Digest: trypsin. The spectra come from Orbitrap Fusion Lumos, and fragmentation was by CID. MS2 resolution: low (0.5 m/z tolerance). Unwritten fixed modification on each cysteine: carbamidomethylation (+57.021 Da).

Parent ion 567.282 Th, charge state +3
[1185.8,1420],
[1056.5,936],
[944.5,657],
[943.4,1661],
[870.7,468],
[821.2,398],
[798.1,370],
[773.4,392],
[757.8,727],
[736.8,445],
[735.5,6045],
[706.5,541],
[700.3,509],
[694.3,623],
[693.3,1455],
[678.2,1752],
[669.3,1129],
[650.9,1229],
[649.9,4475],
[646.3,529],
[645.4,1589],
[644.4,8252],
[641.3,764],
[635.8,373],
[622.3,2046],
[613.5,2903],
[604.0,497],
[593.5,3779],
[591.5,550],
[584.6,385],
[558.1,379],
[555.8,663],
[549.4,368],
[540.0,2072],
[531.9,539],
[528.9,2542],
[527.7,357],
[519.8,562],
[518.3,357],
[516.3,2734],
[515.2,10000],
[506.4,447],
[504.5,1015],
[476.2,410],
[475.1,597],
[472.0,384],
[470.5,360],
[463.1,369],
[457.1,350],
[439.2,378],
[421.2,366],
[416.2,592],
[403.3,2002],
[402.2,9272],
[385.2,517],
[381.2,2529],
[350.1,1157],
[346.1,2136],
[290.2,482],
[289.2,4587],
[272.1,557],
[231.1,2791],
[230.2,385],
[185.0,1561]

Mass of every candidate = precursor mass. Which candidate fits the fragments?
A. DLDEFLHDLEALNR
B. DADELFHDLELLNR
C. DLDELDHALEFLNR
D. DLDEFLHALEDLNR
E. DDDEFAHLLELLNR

E

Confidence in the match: confident
Peaks accounted for:
  231.1 b2
  272.1 y2-NH3
  289.2 y2
  346.1 b3
  402.2 y3
  403.3 y3 13C
  457.1 b4-H2O
  475.1 b4
  504.5 y8(2+)
  515.2 y4
  516.3 y4 13C
  519.8 b9-H2O(2+)
  528.9 b9(2+)
  540.0 y9(2+)
  593.5 b10(2+)
  613.5 y10(2+)
  622.3 b5
  644.4 y5
  645.4 y5 13C
  649.9 b11(2+)
  678.2 y11(2+)
  693.3 b6
  694.3 b6 13C
  706.5 b12(2+)
  735.5 y12(2+)
  870.7 y7
  943.4 b8
  944.5 b8 13C
  1056.5 b9